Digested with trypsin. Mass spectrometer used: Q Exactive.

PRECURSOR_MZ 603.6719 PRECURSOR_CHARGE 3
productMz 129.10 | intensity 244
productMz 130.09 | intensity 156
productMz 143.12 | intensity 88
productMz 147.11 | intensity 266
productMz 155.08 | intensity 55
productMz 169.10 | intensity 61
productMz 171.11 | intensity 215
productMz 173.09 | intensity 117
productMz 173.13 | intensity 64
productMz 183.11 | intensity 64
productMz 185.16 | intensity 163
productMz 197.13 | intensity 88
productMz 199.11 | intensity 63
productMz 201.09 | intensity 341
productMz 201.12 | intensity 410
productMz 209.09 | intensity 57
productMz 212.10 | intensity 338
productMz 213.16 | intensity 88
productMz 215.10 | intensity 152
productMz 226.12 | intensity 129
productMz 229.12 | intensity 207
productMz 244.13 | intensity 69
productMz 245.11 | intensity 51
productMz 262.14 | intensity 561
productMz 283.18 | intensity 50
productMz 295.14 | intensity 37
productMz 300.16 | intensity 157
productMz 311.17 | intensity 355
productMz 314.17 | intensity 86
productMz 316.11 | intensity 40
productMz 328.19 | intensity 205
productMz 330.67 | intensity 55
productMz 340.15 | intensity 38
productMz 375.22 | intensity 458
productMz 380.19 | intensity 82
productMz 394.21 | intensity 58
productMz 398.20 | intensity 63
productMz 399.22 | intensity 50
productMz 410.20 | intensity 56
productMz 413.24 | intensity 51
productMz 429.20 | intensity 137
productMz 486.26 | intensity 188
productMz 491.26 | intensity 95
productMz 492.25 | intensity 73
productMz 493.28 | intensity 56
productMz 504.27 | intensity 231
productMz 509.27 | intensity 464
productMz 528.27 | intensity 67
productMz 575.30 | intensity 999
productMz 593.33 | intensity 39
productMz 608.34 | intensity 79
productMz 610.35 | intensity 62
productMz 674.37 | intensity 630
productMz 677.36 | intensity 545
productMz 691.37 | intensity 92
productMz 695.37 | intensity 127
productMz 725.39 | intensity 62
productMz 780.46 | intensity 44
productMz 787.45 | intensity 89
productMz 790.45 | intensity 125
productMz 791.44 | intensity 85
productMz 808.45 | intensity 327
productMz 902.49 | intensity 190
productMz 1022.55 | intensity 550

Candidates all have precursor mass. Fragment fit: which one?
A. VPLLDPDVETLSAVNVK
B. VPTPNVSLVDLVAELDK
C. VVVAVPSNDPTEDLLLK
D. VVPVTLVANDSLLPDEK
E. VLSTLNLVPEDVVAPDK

Choice B, VPTPNVSLVDLVAELDK. Matching b and y ions: 2 for A, 14 for B, 1 for C, 1 for D and 3 for E.

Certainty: 0.98
Peak labels:
129.10 y1-H2O
130.09 y1-NH3
143.12 VA-CO internal
147.11 y1
171.11 VA internal
173.09 AE-CO internal
173.13 SL-CO internal
183.11 SL-H2O internal
185.16 LV-CO internal
197.13 b2
199.11 PT internal
201.09 AE internal
201.12 SL internal
212.10 PN internal
213.16 LV internal
215.10 VD internal
229.12 DL internal
244.13 y2-H2O
245.11 y2-NH3
262.14 y2
300.16 VAE internal
311.17 PNV internal
314.17 AEL internal
328.19 LVD internal
375.22 y3
398.20 PNVS internal
399.22 DLVA internal
410.20 PTPN internal
413.24 LVAE internal
429.20 AELD internal
486.26 y4-H2O
491.26 b5-H2O
492.25 b5-NH3
504.27 y4
509.27 b5
575.30 y5
608.34 b6
610.35 PNVSLV internal
674.37 y6
677.36 b7-H2O
695.37 b7
780.46 a8
787.45 y7
790.45 b8-H2O
808.45 b8
902.49 y8
1022.55 b10